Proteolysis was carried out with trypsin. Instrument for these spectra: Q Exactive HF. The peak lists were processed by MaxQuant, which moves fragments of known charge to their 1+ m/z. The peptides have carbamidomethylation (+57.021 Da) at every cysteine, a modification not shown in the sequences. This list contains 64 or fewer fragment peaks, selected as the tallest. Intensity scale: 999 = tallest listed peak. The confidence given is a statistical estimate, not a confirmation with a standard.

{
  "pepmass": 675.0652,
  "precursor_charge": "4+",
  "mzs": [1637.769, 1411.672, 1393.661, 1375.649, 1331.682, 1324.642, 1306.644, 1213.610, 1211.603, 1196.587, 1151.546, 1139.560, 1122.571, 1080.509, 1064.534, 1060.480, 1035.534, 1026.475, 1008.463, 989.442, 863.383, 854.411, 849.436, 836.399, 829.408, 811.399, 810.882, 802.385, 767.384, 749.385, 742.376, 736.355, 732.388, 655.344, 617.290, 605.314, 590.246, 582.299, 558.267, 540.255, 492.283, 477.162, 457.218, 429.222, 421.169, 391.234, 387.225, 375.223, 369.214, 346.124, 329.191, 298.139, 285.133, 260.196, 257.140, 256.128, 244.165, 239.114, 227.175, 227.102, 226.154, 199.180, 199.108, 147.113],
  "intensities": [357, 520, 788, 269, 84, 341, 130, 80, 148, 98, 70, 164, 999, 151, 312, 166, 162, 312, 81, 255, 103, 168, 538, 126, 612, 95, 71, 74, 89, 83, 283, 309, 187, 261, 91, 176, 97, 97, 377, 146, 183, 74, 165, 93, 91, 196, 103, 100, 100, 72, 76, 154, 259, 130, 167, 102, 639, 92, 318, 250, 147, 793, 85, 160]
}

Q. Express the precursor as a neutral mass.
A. By the relation M = (m/z − 1.00728) × 4, M is 2696.232 Da.

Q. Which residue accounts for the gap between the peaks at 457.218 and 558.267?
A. Delta = 101.049; match: threonine (T) (residue mass 101.048).

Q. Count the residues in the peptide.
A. Its length is 24 residues.

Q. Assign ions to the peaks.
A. 147.113: y1, 244.165: y2, 391.234: y3, 492.283: y4, 655.344: y5, 742.376: y6, 829.408: y7, 989.442: y8, 1060.480: y9, 457.218: b4, 558.267: b5, 802.385: b7, 1026.475: b9, 1139.560: b10, 1196.587: b11, 1324.642: b12, 1411.672: b13, 1637.769: b15, 226.154: y2-18, 811.399: y7-18, 540.255: b5-18, 1008.463: b9-18, 1393.661: b13-18, 810.882: b15-17^2, 429.222: a4, 199.108: int(TP), 227.102: int(PE), 239.114: int(HT), 257.140: int(FH-28), 285.133: int(FH), 298.139: int(PEA), 582.299: int(PFSHL)

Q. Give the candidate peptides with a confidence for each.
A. ATFHTPFSHLGQSPEACSSYTFPK
Probability correct: 99%